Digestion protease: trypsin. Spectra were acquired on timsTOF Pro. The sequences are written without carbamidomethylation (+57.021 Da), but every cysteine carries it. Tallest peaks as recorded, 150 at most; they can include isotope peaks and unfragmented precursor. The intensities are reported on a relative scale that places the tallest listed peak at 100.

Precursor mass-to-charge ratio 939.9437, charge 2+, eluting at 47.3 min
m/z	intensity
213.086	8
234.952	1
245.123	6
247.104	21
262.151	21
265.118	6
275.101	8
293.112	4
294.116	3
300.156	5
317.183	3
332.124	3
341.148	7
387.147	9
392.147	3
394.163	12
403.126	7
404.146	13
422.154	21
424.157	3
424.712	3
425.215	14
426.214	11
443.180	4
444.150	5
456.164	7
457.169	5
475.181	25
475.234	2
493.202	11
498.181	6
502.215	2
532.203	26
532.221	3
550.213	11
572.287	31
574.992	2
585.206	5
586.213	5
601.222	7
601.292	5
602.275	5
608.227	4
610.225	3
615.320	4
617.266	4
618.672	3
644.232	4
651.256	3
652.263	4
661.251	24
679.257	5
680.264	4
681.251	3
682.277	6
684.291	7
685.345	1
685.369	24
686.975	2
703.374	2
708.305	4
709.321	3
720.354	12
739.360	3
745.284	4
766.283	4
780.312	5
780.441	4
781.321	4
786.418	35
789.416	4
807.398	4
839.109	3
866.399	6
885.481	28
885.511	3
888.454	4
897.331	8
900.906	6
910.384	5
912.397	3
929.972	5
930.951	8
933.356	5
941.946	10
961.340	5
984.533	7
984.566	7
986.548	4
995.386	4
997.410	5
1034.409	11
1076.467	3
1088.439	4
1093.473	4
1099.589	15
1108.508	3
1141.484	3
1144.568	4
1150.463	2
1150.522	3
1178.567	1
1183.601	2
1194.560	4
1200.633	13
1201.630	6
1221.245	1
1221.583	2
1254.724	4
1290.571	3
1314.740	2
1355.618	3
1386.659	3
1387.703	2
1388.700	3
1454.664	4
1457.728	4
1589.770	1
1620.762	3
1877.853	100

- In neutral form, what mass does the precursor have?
  Evaluating 2 × (m/z − 1.00728) gives 1877.873 Da.

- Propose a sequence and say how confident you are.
  EYEAGETDVVTLFYSR
Chance of being right: 99%

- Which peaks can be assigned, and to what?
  [(245.123, "y2-NH3"), (262.151, "y2"), (265.118, "a2"), (275.101, "b2-H2O"), (293.112, "b2"), (394.163, "a3"), (404.146, "b3-H2O"), (422.154, "b3"), (425.215, "y3"), (475.181, "b4-H2O"), (493.202, "b4"), (532.203, "b5-H2O"), (550.213, "b5"), (572.287, "y4"), (661.251, "b6-H2O"), (679.257, "b6"), (680.264, "b6 isotope"), (685.345, "y12-NH3++"), (685.369, "y5"), (720.354, "y13-H2O++"), (780.312, "b7"), (781.321, "b7 isotope"), (786.418, "y6"), (866.399, "y15-H2O++"), (885.481, "y7"), (930.951, "prec-H2O++"), (984.566, "y8"), (1093.473, "b10"), (1099.589, "y9"), (1183.601, "y10-NH3"), (1200.633, "y10"), (1201.630, "y10 isotope"), (1454.664, "b13"), (1457.728, "y13")]

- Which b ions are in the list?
  b2, b3, b4, b5, b6, b7, b10 and b13.

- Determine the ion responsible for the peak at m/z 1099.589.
  Ion: y9. m/z: 1099.589. Corresponds to the last 9 residues (DVVTLFYSR), charge 1+.